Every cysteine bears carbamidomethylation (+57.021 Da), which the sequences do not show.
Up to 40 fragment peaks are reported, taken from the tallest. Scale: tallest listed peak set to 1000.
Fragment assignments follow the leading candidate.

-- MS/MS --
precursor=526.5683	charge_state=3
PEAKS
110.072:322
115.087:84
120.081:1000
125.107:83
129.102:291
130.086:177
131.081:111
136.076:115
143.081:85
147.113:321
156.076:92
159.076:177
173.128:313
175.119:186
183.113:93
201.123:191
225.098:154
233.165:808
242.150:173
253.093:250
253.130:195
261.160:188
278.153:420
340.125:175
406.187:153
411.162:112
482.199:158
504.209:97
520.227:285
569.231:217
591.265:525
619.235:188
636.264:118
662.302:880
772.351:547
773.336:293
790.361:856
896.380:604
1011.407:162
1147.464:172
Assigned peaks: 110.072: imm(H) | 129.102: y1-H2O | 130.086: y1-NH3 | 136.076: imm(Y) | 147.113: y1 | 173.128: a2 | 183.113: b2-H2O | 201.123: b2 | 278.153: y2 | 340.125: SHD internal | 411.162: ASHD internal | 504.209: y4-H2O | 520.227: b10-NH3^2+ | 619.235: y5-NH3 | 636.264: y5 | 896.380: y7 | 1011.407: y8
Possible peptides:
1) LSAASHDPYNEDMK (prob. 90%)
Modifications: none
Molecular formula: C66H100N18O25S
Mass error: +0.2 ppm
Intensity explained: 35%
Bond coverage: 6 of 13
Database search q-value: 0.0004
Order not fixed by the main ion series: L1-S2, A3-H6, P8-Y9, N10-D12

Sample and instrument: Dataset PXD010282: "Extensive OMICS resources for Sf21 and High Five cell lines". The study covers Spodoptera frugiperda and Trichoplusia ni. Digestion enzyme: trypsin. The software merged each recognised isotope cluster into one peak at charge 1.